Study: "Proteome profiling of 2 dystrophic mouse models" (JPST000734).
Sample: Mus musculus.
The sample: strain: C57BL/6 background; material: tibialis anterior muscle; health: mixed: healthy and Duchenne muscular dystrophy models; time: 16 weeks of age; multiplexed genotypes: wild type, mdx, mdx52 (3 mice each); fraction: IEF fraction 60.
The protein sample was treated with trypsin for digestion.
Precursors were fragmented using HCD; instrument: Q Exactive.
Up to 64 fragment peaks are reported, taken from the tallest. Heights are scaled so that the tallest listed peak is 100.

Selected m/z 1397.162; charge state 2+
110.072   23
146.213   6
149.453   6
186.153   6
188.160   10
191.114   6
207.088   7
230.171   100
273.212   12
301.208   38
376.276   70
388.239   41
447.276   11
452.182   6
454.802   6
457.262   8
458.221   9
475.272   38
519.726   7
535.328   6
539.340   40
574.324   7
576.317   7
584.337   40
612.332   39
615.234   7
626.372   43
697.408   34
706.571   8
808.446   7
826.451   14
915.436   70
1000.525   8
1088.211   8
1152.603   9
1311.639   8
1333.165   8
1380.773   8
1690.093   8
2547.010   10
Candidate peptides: {"(+229.16)-ASSHSTDLM(+15.99)EAMAM(+15.99)GSVEASYK(+229.16)": "30%", "(+229.16)-ASSHSTDLMEAM(+15.99)AM(+15.99)GSVEASYK(+229.16)": "30%", "(+229.16)-ASSHSTDLM(+15.99)EAM(+15.99)AMGSVEASYK(+229.16)": "30%"}
Positional isomers that this scan does not fully resolve.
Source protein: Isoform M1 of Pyruvate kinase PKM (Pkm, P52480-2)
Matched peaks, assuming the first: 110.072 Imm-H, 230.171 cleaved tag, 273.212 a(1), 301.208 b(1), 376.276 y(1), 388.239 b(2), 447.276 a(3), 457.262 b(3)-H2O, 475.272 b(3), 539.340 y(2), 584.337 a(4), 612.332 b(4), 626.372 y(3), 697.408 y(4), 808.446 y(5)-H2O, 826.451 y(5), 915.436 b(7), 1311.639 b(11)-CH4SO